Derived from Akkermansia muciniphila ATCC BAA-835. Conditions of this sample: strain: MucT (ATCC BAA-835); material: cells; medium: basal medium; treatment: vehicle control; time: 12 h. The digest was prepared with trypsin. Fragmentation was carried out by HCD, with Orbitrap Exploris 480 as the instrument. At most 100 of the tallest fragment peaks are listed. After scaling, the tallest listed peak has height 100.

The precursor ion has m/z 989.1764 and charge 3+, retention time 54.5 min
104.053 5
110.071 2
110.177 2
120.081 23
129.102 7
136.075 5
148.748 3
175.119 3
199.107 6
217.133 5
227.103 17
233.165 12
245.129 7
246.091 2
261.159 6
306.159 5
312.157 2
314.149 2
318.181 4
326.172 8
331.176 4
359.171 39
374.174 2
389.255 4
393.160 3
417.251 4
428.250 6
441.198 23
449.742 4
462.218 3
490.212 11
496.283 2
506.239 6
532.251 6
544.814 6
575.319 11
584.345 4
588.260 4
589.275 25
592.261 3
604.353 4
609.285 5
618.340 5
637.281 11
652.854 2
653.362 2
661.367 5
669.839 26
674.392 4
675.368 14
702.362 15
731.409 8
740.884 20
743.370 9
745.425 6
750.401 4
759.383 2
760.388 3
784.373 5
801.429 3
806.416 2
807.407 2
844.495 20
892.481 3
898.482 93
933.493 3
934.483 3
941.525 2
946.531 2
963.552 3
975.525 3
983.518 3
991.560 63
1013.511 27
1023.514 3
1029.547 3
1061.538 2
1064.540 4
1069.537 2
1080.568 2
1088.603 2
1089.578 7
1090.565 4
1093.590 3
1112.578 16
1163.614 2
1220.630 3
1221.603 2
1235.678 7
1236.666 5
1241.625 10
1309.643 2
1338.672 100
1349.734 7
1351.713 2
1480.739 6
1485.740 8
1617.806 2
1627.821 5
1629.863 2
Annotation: 104.053 [imm(M)], 120.081 [imm(F)], 175.119 [y1], 199.107 [internal PE-CO], 217.133 [internal FP-CO], 227.103 [internal PE], 233.165 [a2], 245.129 [internal FP], 246.091 [internal NM], 261.159 [b2], 306.159 [y2], 312.157 [internal VDP], 318.181 [b3], 326.172 [internal PEV], 359.171 [internal PFN], 374.174 [internal FPE], 389.255 [a4], 393.160 [internal FNM], 417.251 [b4], 428.250 [internal VKEA], 441.198 [internal PEVD], 449.742 [y8(2+)], 490.212 [internal PFNM], 496.283 [b9(2+)], 506.239 [internal FPFN], 532.251 [y4], 544.814 [b10(2+)], 589.275 [y5], 618.340 [b11(2+)], 637.281 [internal PFNMF], 669.839 [y12(2+)], 674.392 [b6], 675.368 [b12(2+)], 702.362 [y6], 740.884 [b13(2+)], 743.370 [y13(2+)], 745.425 [b7], 801.429 [y7], 844.495 [b8], 898.482 [y8], 991.560 [b9], 1013.511 [y9], 1088.603 [b10], 1112.578 [y10], 1235.678 [b11], 1241.625 [y11], 1338.672 [y12], 1349.734 [b12], 1480.739 [b13], 1485.740 [y13], 1627.821 [b14]
Peptide call: FIGVKEAVFPFNMFPEVDPVLGPEMR (confidence 0.99)
Modifications: none; Formula: C140H209N31O36S2; Calculated mass: 2964.4918 Da; Precursor error: +5.2 ppm; Matched intensity: 81%; Backbone bonds with an ion: 22 of 25; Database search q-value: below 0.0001; Neutral mass: 2964.507 Da; Residues whose order the peaks leave open: F1-I2, K5-E6, P23-E24